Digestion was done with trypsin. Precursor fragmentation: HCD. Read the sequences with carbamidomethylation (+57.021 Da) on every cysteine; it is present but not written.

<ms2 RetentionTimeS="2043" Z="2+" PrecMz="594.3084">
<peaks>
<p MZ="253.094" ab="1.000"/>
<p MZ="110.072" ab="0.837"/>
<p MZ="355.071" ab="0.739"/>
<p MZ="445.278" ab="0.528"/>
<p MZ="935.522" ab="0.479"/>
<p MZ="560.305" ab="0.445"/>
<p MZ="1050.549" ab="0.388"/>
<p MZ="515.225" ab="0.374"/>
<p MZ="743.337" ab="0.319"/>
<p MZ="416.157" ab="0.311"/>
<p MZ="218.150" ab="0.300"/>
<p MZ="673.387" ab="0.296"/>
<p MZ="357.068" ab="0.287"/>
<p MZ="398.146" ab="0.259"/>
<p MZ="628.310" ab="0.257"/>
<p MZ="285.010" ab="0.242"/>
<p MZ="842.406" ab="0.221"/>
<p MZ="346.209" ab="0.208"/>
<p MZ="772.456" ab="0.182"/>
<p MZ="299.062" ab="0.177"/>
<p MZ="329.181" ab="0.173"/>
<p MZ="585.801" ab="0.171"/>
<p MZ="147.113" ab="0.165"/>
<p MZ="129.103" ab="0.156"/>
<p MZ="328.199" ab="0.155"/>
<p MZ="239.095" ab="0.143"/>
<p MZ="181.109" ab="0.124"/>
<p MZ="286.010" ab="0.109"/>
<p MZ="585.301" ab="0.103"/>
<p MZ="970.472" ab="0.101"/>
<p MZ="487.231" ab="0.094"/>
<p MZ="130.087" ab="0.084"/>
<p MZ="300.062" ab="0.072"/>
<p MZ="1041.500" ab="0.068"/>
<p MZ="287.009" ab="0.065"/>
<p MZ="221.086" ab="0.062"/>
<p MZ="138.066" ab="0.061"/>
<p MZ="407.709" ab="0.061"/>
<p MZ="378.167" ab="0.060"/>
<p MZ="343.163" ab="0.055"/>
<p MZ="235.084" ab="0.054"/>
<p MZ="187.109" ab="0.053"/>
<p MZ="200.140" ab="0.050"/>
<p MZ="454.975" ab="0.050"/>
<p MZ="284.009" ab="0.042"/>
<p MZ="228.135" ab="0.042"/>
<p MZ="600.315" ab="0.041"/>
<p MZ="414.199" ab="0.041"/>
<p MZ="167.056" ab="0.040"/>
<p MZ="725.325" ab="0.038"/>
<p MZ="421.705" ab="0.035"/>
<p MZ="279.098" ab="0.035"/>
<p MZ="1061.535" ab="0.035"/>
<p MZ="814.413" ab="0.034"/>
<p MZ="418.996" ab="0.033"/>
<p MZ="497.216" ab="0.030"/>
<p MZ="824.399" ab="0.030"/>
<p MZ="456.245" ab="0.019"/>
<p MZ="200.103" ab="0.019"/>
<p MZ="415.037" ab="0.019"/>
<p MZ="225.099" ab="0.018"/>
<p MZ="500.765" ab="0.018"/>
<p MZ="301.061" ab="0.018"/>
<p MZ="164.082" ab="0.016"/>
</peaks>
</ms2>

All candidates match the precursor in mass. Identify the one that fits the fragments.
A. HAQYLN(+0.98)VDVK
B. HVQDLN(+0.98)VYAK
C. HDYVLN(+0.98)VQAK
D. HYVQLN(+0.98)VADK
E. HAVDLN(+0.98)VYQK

C, which is HDYVLN(+0.98)VQAK. A count of matched b and y ions gives 4 for A, 5 for B, 18 for C, 3 for D and 3 for E.

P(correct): 0.99
Fragment ions:
b2 253.09
Imm-H 110.07
y4 445.28
y8 935.52
y5 560.31
y9 1050.55
b4 515.23
b6 743.34
b3 416.16
y2 218.15
y6 673.39
b3-H2O 398.15
b5 628.31
b7 842.41
y3 346.21
y7 772.46
y3-NH3 329.18
y1 147.11
y1-H2O 129.10
y3-H2O 328.20
prec-H2O++ 585.30
b8 970.47
a4 487.23
y1-NH3 130.09
b9 1041.50
internal DYV 378.17
internal N(+0.98)VQ 343.16
b2-H2O 235.08
y2-H2O 200.14
internal VQ 228.14
a5 600.32
internal N(+0.98)VQA 414.20
b6-H2O 725.33
b7++ 421.71
internal DY 279.10
a7 814.41
b4-H2O 497.22
b7-H2O 824.40
internal LN(+0.98)VQ 456.25
internal QA 200.10
a2 225.10